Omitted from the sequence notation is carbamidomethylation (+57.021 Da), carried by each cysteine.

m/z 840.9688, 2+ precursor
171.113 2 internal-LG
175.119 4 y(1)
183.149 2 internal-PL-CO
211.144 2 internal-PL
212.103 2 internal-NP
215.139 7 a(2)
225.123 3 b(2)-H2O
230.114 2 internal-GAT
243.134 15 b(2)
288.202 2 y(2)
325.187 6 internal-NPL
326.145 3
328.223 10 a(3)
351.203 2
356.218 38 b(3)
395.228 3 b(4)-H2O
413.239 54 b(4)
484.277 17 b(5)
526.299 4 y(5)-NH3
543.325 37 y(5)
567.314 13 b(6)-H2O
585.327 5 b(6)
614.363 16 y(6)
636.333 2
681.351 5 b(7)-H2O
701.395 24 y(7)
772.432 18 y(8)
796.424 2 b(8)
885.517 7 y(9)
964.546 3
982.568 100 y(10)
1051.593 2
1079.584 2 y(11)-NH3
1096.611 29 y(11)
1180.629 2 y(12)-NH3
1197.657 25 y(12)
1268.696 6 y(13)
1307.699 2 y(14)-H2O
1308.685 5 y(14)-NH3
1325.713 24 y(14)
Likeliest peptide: [Formyl]-TILGATNPLASAPGTIR
Probability correct: 90%
Modifications: formylation on the N-terminus
Error: +1.4 ppm
Cleavages seen: 13 of 16
Protein: Nucleoside diphosphate kinase (SMACR_04392, A0A8S8ZKY4)
Taxon: Sordaria macrospora
Order not shown by the fragments: T1-I2, P13-T15

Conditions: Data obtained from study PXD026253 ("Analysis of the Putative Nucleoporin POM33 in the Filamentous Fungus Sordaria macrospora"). organism=Sordaria macrospora. Digestion was done with trypsin. Run on Q Exactive HF. Where isotope peaks gave a fragment's charge, it was converted to its singly charged m/z.